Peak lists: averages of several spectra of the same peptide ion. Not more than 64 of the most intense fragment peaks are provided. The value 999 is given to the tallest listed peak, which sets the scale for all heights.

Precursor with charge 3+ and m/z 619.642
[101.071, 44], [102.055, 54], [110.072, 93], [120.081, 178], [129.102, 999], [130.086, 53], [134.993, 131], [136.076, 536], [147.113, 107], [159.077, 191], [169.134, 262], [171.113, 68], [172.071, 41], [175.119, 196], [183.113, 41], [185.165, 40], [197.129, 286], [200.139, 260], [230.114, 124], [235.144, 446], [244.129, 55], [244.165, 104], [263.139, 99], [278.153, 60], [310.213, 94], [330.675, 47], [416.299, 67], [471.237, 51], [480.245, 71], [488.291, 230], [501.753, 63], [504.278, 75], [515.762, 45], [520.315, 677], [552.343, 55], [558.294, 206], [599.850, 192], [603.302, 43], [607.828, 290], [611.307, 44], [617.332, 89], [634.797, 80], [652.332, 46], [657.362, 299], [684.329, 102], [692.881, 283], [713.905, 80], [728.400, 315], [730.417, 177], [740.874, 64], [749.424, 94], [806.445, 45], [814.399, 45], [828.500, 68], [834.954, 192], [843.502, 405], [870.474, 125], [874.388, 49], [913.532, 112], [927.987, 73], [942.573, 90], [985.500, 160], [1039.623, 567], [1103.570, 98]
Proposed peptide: TGAFLVAM[Oxidation]SLW[Dioxidation]HNHPK (0.90)
Calculated mass: 1855.9039 Da; Cleavages seen: 7 of 15; Stretches of unproven order: T1-G2, A7-H14
Annotation:
[101.071, 44] (?), [102.055, 54] (?), [110.072, 93] (imm(H)), [120.081, 178] (imm(F)), [129.102, 999] (y1-H2O), [130.086, 53] (y1-NH3), [134.993, 131] (?), [136.076, 536] (?), [147.113, 107] (y1), [159.077, 191] (b2), [169.134, 262] (?), [171.113, 68] (?), [172.071, 41] (?), [175.119, 196] (?), [183.113, 41] (?), [185.165, 40] (?), [197.129, 286] (?), [200.139, 260] (?), [230.114, 124] (b3), [235.144, 446] (?), [244.129, 55] (?), [244.165, 104] (y2), [263.139, 99] (?), [278.153, 60] (?), [310.213, 94] (?), [330.675, 47] (?), [416.299, 67] (?), [471.237, 51] (?), [480.245, 71] (?), [488.291, 230] (?), [501.753, 63] (?), [504.278, 75] (?), [515.762, 45] (?), [520.315, 677] (?), [552.343, 55] (?), [558.294, 206] (?), [599.850, 192] (?), [603.302, 43] (?), [607.828, 290] (?), [611.307, 44] (?), [617.332, 89] (?), [634.797, 80] (y10^2), [652.332, 46] (y11-CH4SO^2), [657.362, 299] (?), [684.329, 102] (y11^2), [692.881, 283] (?), [713.905, 80] (?), [728.400, 315] (?), [730.417, 177] (?), [740.874, 64] (y12^2), [749.424, 94] (?), [806.445, 45] (?), [814.399, 45] (y13^2), [828.500, 68] (?), [834.954, 192] (?), [843.502, 405] (?), [870.474, 125] (?), [874.388, 49] (?), [913.532, 112] (?), [927.987, 73] (?), [942.573, 90] (?), [985.500, 160] (?), [1039.623, 567] (?), [1103.570, 98] (?)

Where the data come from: The sample under study is from Escherichia coli. Fragmentation technique: HCD.